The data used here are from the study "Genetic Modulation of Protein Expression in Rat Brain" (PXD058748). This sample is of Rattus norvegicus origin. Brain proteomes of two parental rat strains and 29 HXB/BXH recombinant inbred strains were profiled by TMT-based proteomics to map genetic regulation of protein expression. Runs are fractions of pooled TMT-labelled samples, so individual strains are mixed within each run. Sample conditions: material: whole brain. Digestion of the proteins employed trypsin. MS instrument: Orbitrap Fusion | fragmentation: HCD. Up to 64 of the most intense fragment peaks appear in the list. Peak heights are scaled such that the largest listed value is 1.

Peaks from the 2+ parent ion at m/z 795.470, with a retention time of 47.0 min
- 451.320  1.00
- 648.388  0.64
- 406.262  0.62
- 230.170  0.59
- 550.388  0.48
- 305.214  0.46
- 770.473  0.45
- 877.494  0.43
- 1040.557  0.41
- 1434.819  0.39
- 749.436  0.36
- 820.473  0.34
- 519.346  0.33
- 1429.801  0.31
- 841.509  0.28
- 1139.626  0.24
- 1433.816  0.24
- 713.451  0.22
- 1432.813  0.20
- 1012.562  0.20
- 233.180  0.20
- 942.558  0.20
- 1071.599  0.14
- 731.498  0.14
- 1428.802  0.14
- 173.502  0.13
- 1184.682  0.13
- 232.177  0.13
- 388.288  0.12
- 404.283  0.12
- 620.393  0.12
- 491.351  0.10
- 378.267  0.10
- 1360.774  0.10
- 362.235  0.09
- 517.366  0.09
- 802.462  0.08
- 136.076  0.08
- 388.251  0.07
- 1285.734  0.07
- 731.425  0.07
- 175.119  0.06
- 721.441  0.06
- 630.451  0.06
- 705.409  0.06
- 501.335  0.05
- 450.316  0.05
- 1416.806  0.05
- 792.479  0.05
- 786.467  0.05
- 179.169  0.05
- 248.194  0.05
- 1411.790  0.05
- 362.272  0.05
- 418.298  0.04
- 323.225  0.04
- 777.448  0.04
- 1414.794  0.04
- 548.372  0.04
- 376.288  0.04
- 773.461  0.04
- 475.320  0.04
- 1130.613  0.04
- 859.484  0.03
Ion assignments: y1 451.320; y2 550.388; y3 713.451; y4 770.473; y5 841.509; y6 942.558; y7 1071.599; y8 1184.682; b1 406.262; b2 519.346; b3 648.388; b4 749.436; b5 820.473; b6 877.494; b7 1040.557; b8 1139.626; b2-H2O 501.335; b4-H2O 731.425; b5-H2O 802.462; b6-H2O 859.484; a1 378.267; a2 491.351; a3 620.393; a4 721.441; a5 792.479; a7 1012.562; p-H2O^2 786.467; imm(Y) 136.076; cleaved tag 305.214
Possible peptides: {"(tmtpro)-TLETAGYVK(tmtpro)": "very high"}
Elemental formula: C60[13C]14H122N12[15N]4O21
Theoretical neutral mass: 1588.9322 Da
Explained intensity: 66%
Backbone bonds with an ion: 8 of 8
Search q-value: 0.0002
Order not shown by the fragments: none